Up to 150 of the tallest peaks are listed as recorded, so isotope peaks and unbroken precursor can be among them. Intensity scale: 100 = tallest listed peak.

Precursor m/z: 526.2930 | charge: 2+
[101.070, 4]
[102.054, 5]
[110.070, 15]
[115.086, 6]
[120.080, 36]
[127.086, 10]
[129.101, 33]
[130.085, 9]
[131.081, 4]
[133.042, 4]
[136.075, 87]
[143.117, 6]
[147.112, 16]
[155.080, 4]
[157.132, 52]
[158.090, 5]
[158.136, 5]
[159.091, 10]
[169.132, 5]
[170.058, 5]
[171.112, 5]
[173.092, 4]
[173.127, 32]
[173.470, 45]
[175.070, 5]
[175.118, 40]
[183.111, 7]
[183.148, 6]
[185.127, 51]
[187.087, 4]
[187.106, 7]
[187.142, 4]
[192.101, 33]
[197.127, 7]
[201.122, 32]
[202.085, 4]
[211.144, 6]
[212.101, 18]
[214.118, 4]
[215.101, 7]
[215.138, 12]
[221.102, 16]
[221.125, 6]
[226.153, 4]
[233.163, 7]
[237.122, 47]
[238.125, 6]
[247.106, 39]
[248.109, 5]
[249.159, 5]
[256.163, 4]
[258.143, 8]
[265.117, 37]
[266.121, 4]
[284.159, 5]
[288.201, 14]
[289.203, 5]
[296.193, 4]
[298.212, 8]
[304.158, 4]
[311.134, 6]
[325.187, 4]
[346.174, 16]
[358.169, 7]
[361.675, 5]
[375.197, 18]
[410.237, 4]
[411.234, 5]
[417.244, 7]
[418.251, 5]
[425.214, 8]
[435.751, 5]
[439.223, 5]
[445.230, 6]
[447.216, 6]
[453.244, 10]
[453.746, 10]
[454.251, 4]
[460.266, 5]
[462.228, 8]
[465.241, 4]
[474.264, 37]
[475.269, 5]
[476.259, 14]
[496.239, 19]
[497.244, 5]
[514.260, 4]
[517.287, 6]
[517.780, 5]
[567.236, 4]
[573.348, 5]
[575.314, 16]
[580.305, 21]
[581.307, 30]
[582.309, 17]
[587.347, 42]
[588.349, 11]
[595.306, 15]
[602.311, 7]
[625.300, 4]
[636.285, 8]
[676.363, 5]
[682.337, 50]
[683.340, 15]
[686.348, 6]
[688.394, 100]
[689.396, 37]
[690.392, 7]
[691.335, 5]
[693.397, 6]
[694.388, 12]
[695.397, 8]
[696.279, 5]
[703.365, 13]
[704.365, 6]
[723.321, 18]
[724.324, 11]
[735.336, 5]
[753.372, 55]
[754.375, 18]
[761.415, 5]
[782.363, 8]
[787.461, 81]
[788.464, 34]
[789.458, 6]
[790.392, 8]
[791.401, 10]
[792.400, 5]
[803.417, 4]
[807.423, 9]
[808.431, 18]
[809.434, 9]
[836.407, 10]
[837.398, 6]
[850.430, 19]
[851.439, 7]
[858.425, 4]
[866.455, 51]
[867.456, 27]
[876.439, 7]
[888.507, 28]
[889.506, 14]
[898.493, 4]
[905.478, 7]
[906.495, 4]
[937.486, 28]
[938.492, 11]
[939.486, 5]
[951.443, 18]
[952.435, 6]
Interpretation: YTVTLVAER (very strong, 99%)
Mods: none
Chemical formula: C47H78N12O15
Theoretical neutral mass: 1050.5710 Da
Precursor error: +0.5 ppm
Matched intensity: 34%
Bonds covered: 8 of 8
Stretches of unproven order: none
Identified fragments: imm E at 102.054; imm Y at 136.075; y1-NH3 at 158.090; y1 at 175.118; a2 at 237.122; a2 13C at 238.125; b2-H2O at 247.106; b2-H2O 13C at 248.109; b2 at 265.117; b2 13C at 266.121; y2 at 304.158; b3-H2O at 346.174; y3-NH3 at 358.169; y3 at 375.197; y8-H2O++ at 435.751; b4-H2O at 447.216; y4 at 474.264; y4 13C at 475.269; parent-H2O++ at 517.287; parent-NH3++ at 517.780; y5 at 587.347; y5 13C at 588.349; y6 at 688.394; y6 13C at 689.396; y7 at 787.461; y7 13C at 788.464; y8 at 888.507; y8 13C at 889.506
Another precursor seems to contribute: LALASVGYEK, charge 2, m/z 525.80; its peaks: y1 at 147.112; b2 at 185.127; b3 at 298.212; y4 at 496.239; y5 at 595.306; y6 at 682.337; y7 at 753.372; y8 at 866.455; y9 at 937.486

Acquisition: Derived from Labeo rohita. Experimental condition: material: intestine tissue; treatment: vehicle (PBS injection); time: 48 hours post infection. Cleavage enzyme: trypsin. The spectra come from Orbitrap Fusion, and fragmentation was by HCD.